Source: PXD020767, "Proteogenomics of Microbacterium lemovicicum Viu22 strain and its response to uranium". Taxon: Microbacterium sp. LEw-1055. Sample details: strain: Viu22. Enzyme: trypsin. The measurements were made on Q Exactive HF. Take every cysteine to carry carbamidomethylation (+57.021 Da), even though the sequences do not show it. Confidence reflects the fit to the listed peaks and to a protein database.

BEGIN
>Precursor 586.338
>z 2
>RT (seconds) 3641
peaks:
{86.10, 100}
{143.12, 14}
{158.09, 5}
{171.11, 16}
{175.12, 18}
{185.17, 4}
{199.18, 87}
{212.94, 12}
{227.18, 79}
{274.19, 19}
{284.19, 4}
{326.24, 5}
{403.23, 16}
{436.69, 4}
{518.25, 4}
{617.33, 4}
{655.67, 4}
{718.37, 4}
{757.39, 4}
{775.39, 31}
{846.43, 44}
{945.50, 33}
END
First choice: LLVAGTVDEVR - secure
Modified residues: none | Chemical formula: C51H90N14O17 | Intensity explained: 95% | Cleavages seen: 9 of 10 | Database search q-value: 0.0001
Annotation:
175.12,y1
274.19,y2
403.23,y3
518.25,y4
617.33,y5
718.37,y6
775.39,y7
846.43,y8
945.50,y9
227.18,b2
326.24,b3
158.09,y1-NH3
757.39,y7-H2O
199.18,a2
143.12,internal VA-CO
171.11,internal VA
284.19,internal LVA
86.10,imm(L/I)